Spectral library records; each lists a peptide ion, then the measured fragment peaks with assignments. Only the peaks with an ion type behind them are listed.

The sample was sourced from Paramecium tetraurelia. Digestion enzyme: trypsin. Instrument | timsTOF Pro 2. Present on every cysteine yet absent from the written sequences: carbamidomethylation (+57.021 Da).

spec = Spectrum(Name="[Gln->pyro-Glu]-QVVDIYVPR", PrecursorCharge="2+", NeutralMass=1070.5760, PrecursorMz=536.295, peaks=[(86.097, 0.157, "imm L/I"), (175.118, 0.048, "y1"), (215.102, 0.219, "internal VD"), (255.145, 0.058, "y2-NH3"), (272.171, 0.373, "y2"), (310.175, 0.067, "b3"), (371.238, 0.114, "y3"), (425.202, 0.333, "b4"), (534.300, 1.000, "y4"), (647.386, 0.311, "y5"), (762.411, 0.603, "y6")])
Match confidence: secure

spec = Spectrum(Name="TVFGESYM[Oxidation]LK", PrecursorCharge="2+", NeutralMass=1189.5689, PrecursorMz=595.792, peaks=[(84.045, 0.079, "imm E-H2O"), (84.081, 0.196, "imm K-NH3"), (86.097, 0.545, "imm L/I"), (102.055, 0.052, "imm E"), (120.081, 0.465, "imm F"), (129.102, 0.369, "y1-H2O"), (130.086, 0.075, "y1-NH3"), (136.076, 0.081, "imm Y"), (147.113, 0.065, "y1"), (173.128, 1.000, "a2"), (201.122, 0.372, "b2"), (205.097, 0.053, "internal FG"), (407.231, 0.081, "y3"), (657.333, 0.084, "y5"), (779.390, 0.128, "y7-CH4SO"), (843.391, 0.146, "y7"), (926.458, 0.508, "y8-CH4SO"), (990.450, 0.287, "y8")])
Match confidence: secure

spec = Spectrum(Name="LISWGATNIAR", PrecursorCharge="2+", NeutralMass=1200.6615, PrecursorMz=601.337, peaks=[(159.091, 0.026, "imm W"), (175.118, 0.050, "y1"), (199.180, 0.363, "a2"), (227.175, 0.076, "b2"), (246.123, 0.038, "internal SW-CO"), (274.118, 0.046, "internal SW"), (314.204, 0.048, "b3"), (574.328, 0.064, "y5"), (645.370, 0.057, "y6"), (702.385, 0.540, "y7"), (888.482, 0.171, "y8"), (975.502, 1.000, "y9")])
Match confidence: secure

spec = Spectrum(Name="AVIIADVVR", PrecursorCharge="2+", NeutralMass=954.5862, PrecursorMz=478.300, peaks=[(72.081, 0.344, "imm V"), (86.097, 1.000, "imm L/I"), (143.118, 0.552, "a2"), (171.112, 0.483, "b2"), (175.119, 0.095, "y1"), (284.197, 0.128, "b3"), (373.254, 0.126, "y3"), (488.284, 0.118, "y4"), (559.320, 0.653, "y5"), (672.401, 0.592, "y6"), (785.488, 0.269, "y7")])
Match confidence: secure

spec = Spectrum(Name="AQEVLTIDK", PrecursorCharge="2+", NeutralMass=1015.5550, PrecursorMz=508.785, peaks=[(72.081, 0.120, "imm V"), (84.045, 0.050, "imm E-H2O"), (84.081, 0.234, "imm K-NH3"), (86.097, 0.625, "imm L/I"), (101.071, 0.055, "imm Q"), (129.101, 0.224, "y1-H2O"), (130.085, 0.063, "y1-NH3"), (147.112, 0.218, "y1"), (183.076, 0.634, "b2-NH3"), (200.102, 0.832, "b2"), (201.123, 0.102, "internal EV-CO"), (229.117, 0.093, "internal EV"), (262.138, 0.300, "y2"), (329.144, 0.264, "b3"), (330.162, 0.064, "internal TID"), (375.220, 0.258, "y3"), (443.250, 0.104, "internal EVLT"), (476.269, 0.406, "y4"), (589.352, 0.544, "y5"), (688.419, 0.349, "y6"), (817.463, 1.000, "y7"), (928.489, 0.122, "y8-NH3")])
Match confidence: secure